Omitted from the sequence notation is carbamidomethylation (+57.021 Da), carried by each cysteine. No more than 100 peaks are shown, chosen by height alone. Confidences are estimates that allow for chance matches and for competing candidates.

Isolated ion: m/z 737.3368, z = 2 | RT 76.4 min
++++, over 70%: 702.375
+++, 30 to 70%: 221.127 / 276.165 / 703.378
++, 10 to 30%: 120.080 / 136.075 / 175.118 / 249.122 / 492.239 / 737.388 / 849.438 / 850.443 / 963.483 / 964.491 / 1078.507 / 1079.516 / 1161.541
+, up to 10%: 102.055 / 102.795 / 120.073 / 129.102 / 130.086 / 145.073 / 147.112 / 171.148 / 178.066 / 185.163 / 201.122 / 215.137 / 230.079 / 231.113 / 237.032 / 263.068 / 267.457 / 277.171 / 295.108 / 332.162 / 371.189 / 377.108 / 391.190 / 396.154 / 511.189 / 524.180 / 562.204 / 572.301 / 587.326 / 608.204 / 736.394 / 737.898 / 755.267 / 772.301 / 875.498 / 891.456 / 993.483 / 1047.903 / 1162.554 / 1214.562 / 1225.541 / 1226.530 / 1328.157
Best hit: TFM(ox)DNFPITDTR (0.99)
Calculated mass: 1472.6606 Da; Share of listed intensity explained: 74%; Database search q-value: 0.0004
Peak assignments:
m/z 702.375: y6
m/z 276.165: y2
m/z 703.378: y6 isotope
m/z 221.127: a2
m/z 849.438: y7
m/z 1078.507: y9
m/z 120.080: imm(F)
m/z 1079.516: y9 isotope
m/z 963.483: y8
m/z 1161.541: y10-CH4SO
m/z 492.239: y4
m/z 249.122: b2
m/z 850.443: y7 isotope
m/z 964.491: y8 isotope
m/z 175.118: y1
m/z 263.068: internal-M(ox)D
m/z 1162.554: y10-CH4SO isotope
m/z 1225.541: y10
m/z 377.108: internal-M(ox)DN
m/z 295.108: internal-FM(ox)
m/z 772.301: b6
m/z 524.180: internal-FM(ox)DN
m/z 755.267: b6-NH3
m/z 511.189: b4
m/z 391.190: y3
m/z 608.204: b5-NH3
m/z 277.171: y2 isotope
m/z 396.154: b3
m/z 231.113: b2-H2O
m/z 215.137: internal-IT

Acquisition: The sample: organism: bacterioplankton community (unclassified bacteria); material: seawater, 0.2-3 µm filter fraction (free-living bacteria); setting: coastal North Sea, 1 m depth, spring phytoplankton bloom; time: sampling day 7; time of day: 9 pm (late); fraction: gel slice 19. The protease used was trypsin. The instrument was Q Exactive, and the fragmentation method was HCD.